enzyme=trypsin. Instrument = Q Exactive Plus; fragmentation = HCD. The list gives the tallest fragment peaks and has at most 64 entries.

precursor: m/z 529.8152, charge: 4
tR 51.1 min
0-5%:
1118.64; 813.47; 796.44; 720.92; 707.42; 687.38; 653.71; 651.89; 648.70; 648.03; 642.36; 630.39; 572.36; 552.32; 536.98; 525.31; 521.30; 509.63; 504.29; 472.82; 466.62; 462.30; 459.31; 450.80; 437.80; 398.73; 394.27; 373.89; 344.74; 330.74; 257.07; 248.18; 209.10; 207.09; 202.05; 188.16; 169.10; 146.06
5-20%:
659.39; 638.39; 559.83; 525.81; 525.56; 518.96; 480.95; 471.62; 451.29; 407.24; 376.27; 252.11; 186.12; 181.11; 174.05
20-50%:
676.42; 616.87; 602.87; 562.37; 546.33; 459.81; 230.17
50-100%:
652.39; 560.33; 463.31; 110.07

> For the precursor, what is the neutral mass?
Result 2115.232 Da; calc: (m/z − 1.00728) × 4.

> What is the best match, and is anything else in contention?
[TMT6plex]-TK[TMT6plex]VNW[Dioxidation]LAHNVSK[TMT6plex], probability 90%

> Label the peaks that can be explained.
110.07 is H immonium | 181.11 is AH-CO internal | 209.10 is AH internal | 230.17 is tag ion | 252.11 is HN internal | 344.74 is b2++ | 376.27 is y1 | 394.27 is b3++ | 398.73 is y5-NH3++ | 407.24 is y5++ | 451.29 is b4++ | 463.31 is y2 | 480.95 is b8+++ | 518.96 is b9+++ | 525.31 is precursor-H2O++++ | 525.56 is precursor-NH3++++ | 525.81 is precursor-NH3++++ M+1 | 560.33 is b5++ | 562.37 is y3 | 616.87 is b6++ | 652.39 is b7++ | 659.39 is y4-NH3 | 676.42 is y4 | 720.92 is b8++ | 796.44 is y5-NH3 | 813.47 is y5

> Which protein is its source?
Phosphatidylinositol 4,5-bisphosphate 3-kinase catalytic subunit delta isoform (Pik3cd, O35904), residues 1028 to 1039; the same sequence is also encoded elsewhere (other genes: 1).

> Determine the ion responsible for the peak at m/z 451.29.
The ion b4++ gives the peak at m/z 451.29; it corresponds to the first 4 residues (TKVN), charge 2+.

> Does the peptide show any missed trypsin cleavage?
1 left uncut: after K2.